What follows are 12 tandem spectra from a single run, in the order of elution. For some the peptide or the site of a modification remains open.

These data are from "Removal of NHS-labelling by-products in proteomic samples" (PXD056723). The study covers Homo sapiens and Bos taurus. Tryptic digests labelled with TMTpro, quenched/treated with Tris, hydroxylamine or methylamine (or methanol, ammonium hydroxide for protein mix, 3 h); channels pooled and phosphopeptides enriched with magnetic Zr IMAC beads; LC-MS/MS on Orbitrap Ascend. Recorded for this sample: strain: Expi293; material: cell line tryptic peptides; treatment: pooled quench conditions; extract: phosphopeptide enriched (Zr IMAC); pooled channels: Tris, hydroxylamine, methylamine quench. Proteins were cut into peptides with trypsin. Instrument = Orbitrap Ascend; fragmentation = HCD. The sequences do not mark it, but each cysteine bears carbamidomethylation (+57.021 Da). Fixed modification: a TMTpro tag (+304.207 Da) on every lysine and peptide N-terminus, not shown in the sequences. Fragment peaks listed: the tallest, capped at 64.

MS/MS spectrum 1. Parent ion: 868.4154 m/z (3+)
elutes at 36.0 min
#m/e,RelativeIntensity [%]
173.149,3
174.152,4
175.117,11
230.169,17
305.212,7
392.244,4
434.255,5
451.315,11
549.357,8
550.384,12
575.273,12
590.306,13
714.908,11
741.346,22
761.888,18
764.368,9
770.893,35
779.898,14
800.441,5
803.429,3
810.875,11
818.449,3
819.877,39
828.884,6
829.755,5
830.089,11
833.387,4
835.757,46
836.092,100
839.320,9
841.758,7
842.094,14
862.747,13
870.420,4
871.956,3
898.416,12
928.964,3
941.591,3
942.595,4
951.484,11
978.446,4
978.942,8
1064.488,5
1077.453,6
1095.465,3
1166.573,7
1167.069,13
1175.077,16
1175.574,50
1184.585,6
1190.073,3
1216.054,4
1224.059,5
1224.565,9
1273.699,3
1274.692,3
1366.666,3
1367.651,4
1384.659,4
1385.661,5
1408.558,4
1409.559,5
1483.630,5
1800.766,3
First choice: SQEDS[Phospho]EDSEDKDVK [95%]
Monoisotopic mass: 2602.2469 Da; Share of listed intensity explained: 36%
Annotated peaks:
451.315 y1+
550.384 y2+
549.357 y4++
714.908 y7++
392.244 b1+
764.368 b4+
928.964 y11-H3PO4++
833.387 b5-H3PO4+
1077.453 b7-H3PO4+
1408.558 b10-H3PO4+
978.446 b12-H3PO4++
835.757 precursor-H3PO4+++
862.747 precursor-NH3+++
305.212 whole tag
836.092 precursor-H3PO4+++ iso1
978.942 b12-H3PO4++ iso1
1409.559 b10-H3PO4+ iso1

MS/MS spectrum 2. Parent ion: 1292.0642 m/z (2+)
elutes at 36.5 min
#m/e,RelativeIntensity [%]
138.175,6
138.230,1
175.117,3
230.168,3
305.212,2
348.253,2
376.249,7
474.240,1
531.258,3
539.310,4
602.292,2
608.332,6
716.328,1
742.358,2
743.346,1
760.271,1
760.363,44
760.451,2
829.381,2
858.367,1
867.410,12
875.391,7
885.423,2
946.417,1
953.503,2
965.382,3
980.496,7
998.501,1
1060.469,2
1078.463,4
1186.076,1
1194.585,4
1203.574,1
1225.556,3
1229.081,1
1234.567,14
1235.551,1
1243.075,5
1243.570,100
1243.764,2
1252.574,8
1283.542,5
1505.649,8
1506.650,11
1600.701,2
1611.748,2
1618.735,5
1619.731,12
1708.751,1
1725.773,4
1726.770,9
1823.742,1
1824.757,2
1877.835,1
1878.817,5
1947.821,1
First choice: AYSGS[Phospho]DLPSSSSGGAN[Deamidated]GTAGGGGGAR [90%]
Monoisotopic mass: 2582.1207 Da; Share of listed intensity explained: 46%
Annotated peaks:
175.117 y1+
474.240 y6+
531.258 y7+
602.292 y8+
760.363 y10+
875.391 y11+
946.417 y12+
1060.469 y14+
1505.649 y19+
1618.735 y20+
376.249 b1+
539.310 b2+
965.382 b6+
1078.463 b7+
1708.751 b15+
1823.742 b16+
742.358 y10-H2O+
743.346 y10-NH3+
858.367 y11-NH3+
1600.701 y20-H2O+
608.332 b3-H2O+
867.410 b6-H3PO4+
980.496 b7-H3PO4+
1725.773 b16-H3PO4+
348.253 a1+
1243.075 precursor-H3PO4++
1283.542 precursor-NH3++
305.212 whole tag
1506.650 y19+ iso1
1824.757 b16+ iso1

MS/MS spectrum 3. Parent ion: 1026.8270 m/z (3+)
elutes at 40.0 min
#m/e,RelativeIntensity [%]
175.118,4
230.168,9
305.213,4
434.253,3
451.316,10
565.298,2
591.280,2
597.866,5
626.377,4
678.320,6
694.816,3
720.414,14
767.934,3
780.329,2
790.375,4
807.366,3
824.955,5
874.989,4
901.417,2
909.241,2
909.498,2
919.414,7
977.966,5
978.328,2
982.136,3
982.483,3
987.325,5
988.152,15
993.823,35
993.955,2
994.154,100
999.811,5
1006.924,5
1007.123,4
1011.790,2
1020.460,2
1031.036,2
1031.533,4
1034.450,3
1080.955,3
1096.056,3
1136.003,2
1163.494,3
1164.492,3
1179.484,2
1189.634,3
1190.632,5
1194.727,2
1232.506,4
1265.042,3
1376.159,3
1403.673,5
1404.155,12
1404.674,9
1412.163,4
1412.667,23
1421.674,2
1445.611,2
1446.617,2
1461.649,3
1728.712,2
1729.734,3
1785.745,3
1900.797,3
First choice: ETKLNGPGENVS[Phospho]EDEAQSSNQR isolated at M+1 [98%]
Monoisotopic mass: 3076.4596 Da; Share of listed intensity explained: 50%
Annotated peaks:
175.118 y1+
591.280 y5+
790.375 y7+
919.414 y8+
1034.450 y9+
1163.494 y10+
434.253 b1+
1194.727 b5+
597.866 b5++
626.377 b6++
767.934 b9++
824.955 b10++
1232.506 y11-H3PO4+
1445.611 y13-H3PO4+
1785.745 y17-H3PO4+
1031.036 b14-H3PO4++
993.823 precursor-H3PO4+++
305.213 whole tag
994.154 precursor-H3PO4+++ iso1
1031.533 b14-H3PO4++ iso1
1164.492 y10+ iso1
1446.617 y13-H3PO4+ iso1

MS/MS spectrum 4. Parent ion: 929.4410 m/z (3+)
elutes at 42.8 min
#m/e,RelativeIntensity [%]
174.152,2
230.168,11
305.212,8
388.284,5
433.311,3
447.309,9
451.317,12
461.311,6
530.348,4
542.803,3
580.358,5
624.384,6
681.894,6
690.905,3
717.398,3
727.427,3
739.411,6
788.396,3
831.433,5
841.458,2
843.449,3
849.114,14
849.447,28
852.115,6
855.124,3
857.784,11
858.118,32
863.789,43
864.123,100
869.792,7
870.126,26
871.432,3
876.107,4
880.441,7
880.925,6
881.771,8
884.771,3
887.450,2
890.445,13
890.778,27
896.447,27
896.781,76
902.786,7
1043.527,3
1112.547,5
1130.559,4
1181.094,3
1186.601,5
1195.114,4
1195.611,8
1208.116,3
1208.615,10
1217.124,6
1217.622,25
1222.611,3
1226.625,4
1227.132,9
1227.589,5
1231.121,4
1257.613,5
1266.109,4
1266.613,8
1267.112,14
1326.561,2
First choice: RKPS[Phospho]TSDDS[Phospho]DSNFEK isolated at M+1 [65%] / RKPSTS[Phospho]DDS[Phospho]DSNFEK isolated at M+1 [15%] / RKPS[Phospho]TSDDSDS[Phospho]NFEK isolated at M+1 [10%]
Annotated peaks under the best match:
451.317 y1+
580.358 y2+
727.427 y3+
841.458 y4+
1043.527 y6+
461.311 b1+
447.309 b2++
788.396 b8++
1112.547 y7-H3PO4+
530.348 b4-H3PO4++
624.384 b6-H3PO4++
681.894 b7-H3PO4++
739.411 b8-H3PO4++
433.311 a1+
896.447 precursor-H3PO4+++
305.212 whole tag
896.781 precursor-H3PO4+++ iso1

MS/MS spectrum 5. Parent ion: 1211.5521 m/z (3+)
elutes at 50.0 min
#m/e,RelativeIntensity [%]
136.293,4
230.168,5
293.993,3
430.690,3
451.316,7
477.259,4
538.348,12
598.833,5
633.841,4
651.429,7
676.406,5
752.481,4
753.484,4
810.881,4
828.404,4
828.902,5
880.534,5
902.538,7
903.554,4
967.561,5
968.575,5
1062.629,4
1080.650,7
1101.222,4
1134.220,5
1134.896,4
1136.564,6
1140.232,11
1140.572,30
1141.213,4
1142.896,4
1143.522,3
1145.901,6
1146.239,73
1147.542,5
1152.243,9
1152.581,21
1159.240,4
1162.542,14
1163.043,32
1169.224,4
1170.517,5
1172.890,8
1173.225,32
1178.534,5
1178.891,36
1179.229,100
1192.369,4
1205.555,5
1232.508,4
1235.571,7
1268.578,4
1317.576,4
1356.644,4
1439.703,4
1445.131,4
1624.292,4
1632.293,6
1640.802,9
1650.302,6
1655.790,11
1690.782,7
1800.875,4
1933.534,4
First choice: RGLRDSHSS[Phospho]EEDEAS[Phospho]SQTDLSQTISK isolated at M+1 [15%] / RGLRDSHSS[Phospho]EEDEASS[Phospho]QTDLSQTISK isolated at M+1 [15%] / RGLRDSHS[Phospho]SEEDEAS[Phospho]SQTDLSQTISK isolated at M+1 [10%] / RGLRDSHS[Phospho]SEEDEASS[Phospho]QTDLSQTISK isolated at M+1 [10%]
Annotated peaks under the best match:
451.316 y1+
538.348 y2+
651.429 y3+
752.481 y4+
880.534 y5+
967.561 y6+
1080.650 y7+
902.538 b5+
1062.629 y7-H2O+
1655.790 b12-H3PO4+
828.404 b12-H3PO4++
1205.555 precursor-NH3+++
753.484 y4+ iso1
828.902 b12-H3PO4++ iso1

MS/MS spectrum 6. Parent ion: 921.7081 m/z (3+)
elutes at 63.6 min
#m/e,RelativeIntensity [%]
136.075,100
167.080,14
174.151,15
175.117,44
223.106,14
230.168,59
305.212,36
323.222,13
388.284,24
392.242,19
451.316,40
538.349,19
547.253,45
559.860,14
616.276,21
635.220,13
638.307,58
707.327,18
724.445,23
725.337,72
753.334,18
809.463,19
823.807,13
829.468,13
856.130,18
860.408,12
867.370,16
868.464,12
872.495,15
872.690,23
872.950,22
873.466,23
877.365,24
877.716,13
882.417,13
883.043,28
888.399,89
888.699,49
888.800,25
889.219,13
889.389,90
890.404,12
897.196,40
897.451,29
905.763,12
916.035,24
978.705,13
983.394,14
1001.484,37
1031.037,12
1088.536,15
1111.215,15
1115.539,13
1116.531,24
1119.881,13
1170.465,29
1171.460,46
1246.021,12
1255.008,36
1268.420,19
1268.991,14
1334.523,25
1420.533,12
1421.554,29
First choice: SMDSYLNQSYGMDNHS[Phospho]GGGGGSR isolated at M+2 [95%]
Monoisotopic mass: 2760.1230 Da; Share of listed intensity explained: 39%
Annotated peaks:
175.117 y1+
547.253 y7+
392.242 b1+
638.307 b3+
725.337 b4+
888.399 b5+
1001.484 b6+
616.276 y8-H3PO4+
753.334 y9-H3PO4+
867.370 y10-H3PO4+
1170.465 y13-H3PO4+
707.327 b4-H2O+
860.408 a5+
136.075 Y immonium
305.212 whole tag
1171.460 y13-H3PO4+ iso1

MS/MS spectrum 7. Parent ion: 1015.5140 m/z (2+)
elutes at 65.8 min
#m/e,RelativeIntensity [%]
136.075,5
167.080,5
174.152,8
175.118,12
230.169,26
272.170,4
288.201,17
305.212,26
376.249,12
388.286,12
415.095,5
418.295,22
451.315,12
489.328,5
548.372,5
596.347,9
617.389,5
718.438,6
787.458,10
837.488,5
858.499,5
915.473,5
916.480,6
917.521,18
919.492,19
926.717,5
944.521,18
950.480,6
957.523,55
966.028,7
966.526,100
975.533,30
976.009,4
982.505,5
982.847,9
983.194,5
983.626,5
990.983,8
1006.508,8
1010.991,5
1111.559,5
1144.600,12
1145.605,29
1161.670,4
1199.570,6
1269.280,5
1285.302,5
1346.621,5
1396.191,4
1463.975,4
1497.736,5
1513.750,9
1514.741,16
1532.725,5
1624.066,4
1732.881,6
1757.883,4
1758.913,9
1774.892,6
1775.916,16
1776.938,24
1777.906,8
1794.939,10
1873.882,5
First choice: ALQTS[Phospho]PQPPEGPGLPR isolated at M+1 [90%]
Monoisotopic mass: 2028.0366 Da; Share of listed intensity explained: 36%
Annotated peaks:
175.118 y1+
272.170 y2+
596.347 y6+
919.492 y9+
1144.600 y11+
376.249 b1+
489.328 b2+
617.389 b3+
718.438 b4+
1757.883 b14+
787.458 b5-H3PO4+
966.028 precursor-H3PO4++
1006.508 precursor-NH3++
305.212 whole tag
966.526 precursor-H3PO4++ iso1
1145.605 y11+ iso1

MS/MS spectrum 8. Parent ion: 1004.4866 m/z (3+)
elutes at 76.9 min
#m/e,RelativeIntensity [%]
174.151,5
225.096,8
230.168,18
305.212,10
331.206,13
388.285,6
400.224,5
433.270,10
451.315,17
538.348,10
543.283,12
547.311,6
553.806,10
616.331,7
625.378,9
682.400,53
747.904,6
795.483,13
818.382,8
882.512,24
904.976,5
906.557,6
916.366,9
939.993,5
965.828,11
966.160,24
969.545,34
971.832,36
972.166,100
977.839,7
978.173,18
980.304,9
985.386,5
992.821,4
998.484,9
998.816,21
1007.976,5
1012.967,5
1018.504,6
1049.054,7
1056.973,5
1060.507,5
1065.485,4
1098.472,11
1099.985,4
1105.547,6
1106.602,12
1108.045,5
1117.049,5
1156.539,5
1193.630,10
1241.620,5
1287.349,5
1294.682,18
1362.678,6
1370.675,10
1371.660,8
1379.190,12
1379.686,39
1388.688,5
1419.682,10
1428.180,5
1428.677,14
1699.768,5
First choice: QNS[Phospho]SDSISSLNSITSHSSIGSSK [75%] / QNSS[Phospho]DSISSLNSITSHSSIGSSK [20%]
Annotated peaks under the best match:
451.315 y1+
538.348 y2+
625.378 y3+
682.400 y4+
795.483 y5+
882.512 y6+
969.545 y7+
1106.602 y8+
553.806 y8++
1193.630 y9+
1294.682 y10+
747.904 y12++
904.976 y15++
433.270 b1+
547.311 b2+
916.366 b5+
1065.485 b17++
616.331 b3-H3PO4+
818.382 b5-H3PO4+
985.386 b6-H2O+
1018.504 b7-H3PO4+
1098.472 b7-H2O+
1419.682 b11-H3PO4+
1699.768 b13-H2O+
1012.967 b16-H2O++
1056.973 b17-NH3++
1099.985 b18-H2O++
1156.539 b19-H2O++
971.832 precursor-H3PO4+++
998.484 precursor-H2O+++
998.816 precursor-NH3+++
225.096 internal SH
305.212 whole tag
972.166 precursor-H3PO4+++ iso1

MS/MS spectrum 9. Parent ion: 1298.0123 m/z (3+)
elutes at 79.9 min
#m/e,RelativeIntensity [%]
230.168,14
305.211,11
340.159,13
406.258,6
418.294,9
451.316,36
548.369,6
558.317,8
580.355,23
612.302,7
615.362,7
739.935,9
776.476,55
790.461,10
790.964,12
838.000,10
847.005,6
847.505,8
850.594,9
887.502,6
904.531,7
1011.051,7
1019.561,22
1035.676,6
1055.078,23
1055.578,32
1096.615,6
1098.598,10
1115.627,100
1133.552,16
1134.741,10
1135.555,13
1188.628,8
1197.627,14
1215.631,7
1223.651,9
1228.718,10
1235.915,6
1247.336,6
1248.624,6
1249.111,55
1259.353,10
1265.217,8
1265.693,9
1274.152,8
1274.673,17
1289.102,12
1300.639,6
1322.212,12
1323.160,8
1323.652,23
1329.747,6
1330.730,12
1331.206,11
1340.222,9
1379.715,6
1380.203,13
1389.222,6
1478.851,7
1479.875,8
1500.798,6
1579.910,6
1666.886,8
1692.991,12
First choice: LKGQVSQETLSEEAS[Phospho]SQATLPNQPVEK isolated at M+1 [60%] / LKGQVSQETLSEEASS[Phospho]QATLPNQPVEK isolated at M+1 [25%] / LKGQVSQETLSEEASS[Phospho]Q[Deamidated]ATLPNQPVEK [10%]
Annotated peaks under the best match:
451.316 y1+
580.355 y2+
776.476 y4+
904.531 y5+
1115.627 y7+
558.317 y7++
1228.718 y8+
1329.747 y9+
418.294 b1+
850.594 b2+
1035.676 b4+
1134.741 b5+
1478.851 b8+
739.935 b8++
1579.910 b9+
790.461 b9++
1692.991 b10+
847.005 b10++
1019.561 b13++
1055.078 b14++
887.502 y5-NH3+
1098.598 y7-NH3+
838.000 b10-H2O++
1011.051 b13-NH3++
1323.160 b19-H2O++
1323.652 b19-NH3++
1379.715 b20-H2O++
1380.203 b20-NH3++
340.159 internal PNQ
305.211 whole tag
790.964 b9++ iso1
847.505 b10++ iso1
1055.578 b14++ iso1

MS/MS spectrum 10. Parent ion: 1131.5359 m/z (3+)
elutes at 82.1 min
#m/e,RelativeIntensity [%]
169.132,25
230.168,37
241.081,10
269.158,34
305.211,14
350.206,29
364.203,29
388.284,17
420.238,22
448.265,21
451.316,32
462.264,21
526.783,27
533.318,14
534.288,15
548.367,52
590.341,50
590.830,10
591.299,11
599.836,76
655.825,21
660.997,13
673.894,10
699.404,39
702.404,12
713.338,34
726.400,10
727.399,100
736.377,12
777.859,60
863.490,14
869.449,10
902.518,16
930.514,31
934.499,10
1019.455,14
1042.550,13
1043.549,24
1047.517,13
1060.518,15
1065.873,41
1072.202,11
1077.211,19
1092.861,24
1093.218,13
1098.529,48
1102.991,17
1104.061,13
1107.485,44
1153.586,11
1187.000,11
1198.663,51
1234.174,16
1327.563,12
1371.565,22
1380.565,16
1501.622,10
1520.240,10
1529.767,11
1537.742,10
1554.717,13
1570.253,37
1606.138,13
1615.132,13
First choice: LETNTTECGDEDDEDKLT[Phospho]WK isolated at M+1 [15%] / LETNTT[Phospho]ECGDEDDEDKLTWK isolated at M+1 [10%]
Annotated peaks under the best match:
451.316 y1+
863.490 b5+
1554.717 b11+
673.894 y5-NH3++
1098.529 precursor-H3PO4+++

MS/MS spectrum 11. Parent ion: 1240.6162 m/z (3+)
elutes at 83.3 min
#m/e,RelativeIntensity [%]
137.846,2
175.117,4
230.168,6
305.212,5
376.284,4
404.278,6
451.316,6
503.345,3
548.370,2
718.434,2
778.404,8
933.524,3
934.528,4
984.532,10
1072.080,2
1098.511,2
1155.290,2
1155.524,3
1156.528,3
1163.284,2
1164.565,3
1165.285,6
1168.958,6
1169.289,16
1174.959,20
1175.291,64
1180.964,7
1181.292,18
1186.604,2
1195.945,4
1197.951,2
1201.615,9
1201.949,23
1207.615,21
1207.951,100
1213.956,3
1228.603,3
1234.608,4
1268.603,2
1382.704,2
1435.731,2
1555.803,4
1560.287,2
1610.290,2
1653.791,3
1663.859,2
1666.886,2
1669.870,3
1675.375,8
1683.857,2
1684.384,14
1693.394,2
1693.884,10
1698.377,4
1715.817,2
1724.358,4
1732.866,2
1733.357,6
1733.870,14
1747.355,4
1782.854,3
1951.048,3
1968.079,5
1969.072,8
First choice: VVSQSQPGS[Phospho]RSSS[Phospho]PGKLLGSGYGGLTGGSSR isolated at M+1 [25%] / VVSQSQPGSRS[Phospho]SS[Phospho]PGKLLGSGYGGLTGGSSR isolated at M+1 [25%] / VVSQSQPGSRSS[Phospho]S[Phospho]PGKLLGSGYGGLTGGSSR isolated at M+1 [20%]
Annotated peaks under the best match:
175.117 y1+
1098.511 y12+
1155.524 y13+
1268.603 y14+
1968.079 y18+
984.532 y18++
404.278 b1+
503.345 b2+
718.434 b4+
933.524 b6+
1951.048 y18-NH3+
1653.791 b13-H3PO4+
376.284 a1+
1207.615 precursor-H3PO4+++
1234.608 precursor-NH3+++
305.212 whole tag
934.528 b6+ iso1
1156.528 y13+ iso1
1207.951 precursor-H3PO4+++ iso1
1969.072 y18+ iso1

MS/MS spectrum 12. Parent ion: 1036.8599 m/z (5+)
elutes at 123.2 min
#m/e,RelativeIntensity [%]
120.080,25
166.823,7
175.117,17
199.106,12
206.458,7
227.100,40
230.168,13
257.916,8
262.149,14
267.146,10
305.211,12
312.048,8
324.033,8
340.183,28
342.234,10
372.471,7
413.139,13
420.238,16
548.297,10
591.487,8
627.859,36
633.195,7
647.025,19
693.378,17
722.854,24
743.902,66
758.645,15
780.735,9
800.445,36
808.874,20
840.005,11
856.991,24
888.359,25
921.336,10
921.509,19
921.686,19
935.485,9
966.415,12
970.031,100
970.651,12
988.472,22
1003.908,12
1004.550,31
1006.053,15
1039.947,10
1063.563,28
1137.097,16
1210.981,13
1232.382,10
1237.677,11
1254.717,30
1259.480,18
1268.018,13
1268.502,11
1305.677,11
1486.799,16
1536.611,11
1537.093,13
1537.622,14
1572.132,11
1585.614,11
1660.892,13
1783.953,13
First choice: DQCCSGKGDMS[Phospho]DEDDENEFFDAPEIITMPENLGHKR isolated at M+1 [75%] / DQCCS[Phospho]GKGDMSDEDDENEFFDAPEIITMPENLGHKR isolated at M+1 [10%] / DQCCSGKGDMS[Phospho]DEDDEN[Deamidated]EFFDAPEIITMPENLGHKR [5%]
Annotated peaks under the best match:
175.117 y1+
1254.717 y8+
627.859 y8++
693.378 y9++
1486.799 y10+
743.902 y10++
800.445 y11++
856.991 y12++
921.509 y13++
970.031 y14++
647.025 y14+++
420.238 b1+
548.297 b2+
722.854 b7++
808.874 b9++
1259.480 b16++
1585.614 b21++
1237.677 y8-NH3+
966.415 b12-H3PO4++
1536.611 b21-H3PO4++
1572.132 b22-H3PO4++
199.106 internal PE-CO
227.100 internal PE
340.183 internal PEI
120.080 F immonium
305.211 whole tag